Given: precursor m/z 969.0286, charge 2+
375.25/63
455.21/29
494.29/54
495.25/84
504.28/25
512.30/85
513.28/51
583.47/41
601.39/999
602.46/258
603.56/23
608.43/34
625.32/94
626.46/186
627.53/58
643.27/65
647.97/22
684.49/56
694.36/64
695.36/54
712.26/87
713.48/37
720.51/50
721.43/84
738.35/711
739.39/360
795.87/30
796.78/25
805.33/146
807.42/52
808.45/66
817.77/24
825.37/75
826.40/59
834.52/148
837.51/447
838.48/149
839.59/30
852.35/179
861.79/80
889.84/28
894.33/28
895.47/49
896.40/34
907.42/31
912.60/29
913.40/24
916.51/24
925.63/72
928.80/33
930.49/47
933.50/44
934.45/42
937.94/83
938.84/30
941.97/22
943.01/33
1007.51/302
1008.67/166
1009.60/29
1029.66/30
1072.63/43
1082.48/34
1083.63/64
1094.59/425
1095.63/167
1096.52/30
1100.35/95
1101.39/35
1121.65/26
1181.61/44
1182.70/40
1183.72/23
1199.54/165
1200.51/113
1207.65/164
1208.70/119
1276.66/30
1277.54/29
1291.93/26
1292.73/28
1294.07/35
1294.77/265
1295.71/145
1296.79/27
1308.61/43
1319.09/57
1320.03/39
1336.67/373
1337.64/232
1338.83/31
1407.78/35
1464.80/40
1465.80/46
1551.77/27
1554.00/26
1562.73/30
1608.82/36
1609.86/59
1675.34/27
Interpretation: (cam)-TGIGSGLSLSGIVHPELSR (confidence 0.65)
Fragment matches:
m/z 375.25: y3
m/z 455.21: b5-H2O
m/z 495.25: y9-H2O++
m/z 504.28: y4
m/z 512.30: b6-H2O
m/z 601.39: y5
m/z 602.46: y5 iso1
m/z 625.32: b7-H2O
m/z 643.27: b7
m/z 712.26: b8-H2O
m/z 721.43: y6-NH3
m/z 738.35: y6
m/z 739.39: y6 iso1
m/z 805.33: y16++
m/z 825.37: b9-H2O
m/z 837.51: y7
m/z 838.48: y7 iso1
m/z 861.79: y17++
m/z 930.49: b10
m/z 933.50: y8-NH3
m/z 1007.51: y9
m/z 1008.67: y9 iso1
m/z 1082.48: b12-H2O
m/z 1094.59: y10
m/z 1095.63: y10 iso1
m/z 1100.35: b12
m/z 1101.39: b12 iso1
m/z 1181.61: b13-H2O
m/z 1182.70: b13-H2O iso1
m/z 1199.54: b13
m/z 1200.51: b13 iso1
m/z 1207.65: y11
m/z 1208.70: y11 iso1
m/z 1276.66: y12-H2O
m/z 1277.54: y12-H2O iso1
m/z 1294.77: y12
m/z 1295.71: y12 iso1
m/z 1336.67: b14
m/z 1337.64: b14 iso1
m/z 1407.78: y13
m/z 1464.80: y14
m/z 1551.77: y15
m/z 1562.73: b16
m/z 1608.82: y16

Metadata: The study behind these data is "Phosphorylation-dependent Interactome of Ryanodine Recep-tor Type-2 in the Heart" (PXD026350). The sample material stems from Mus musculus. Sample details: material: heart ventricle lysate; treatment: no antibody (beads only). Enzymatic digestion was performed using trypsin. Fragmentation was carried out by CID, with LTQ Orbitrap Discovery as the instrument. Expect fragment mass errors of up to 0.5 m/z.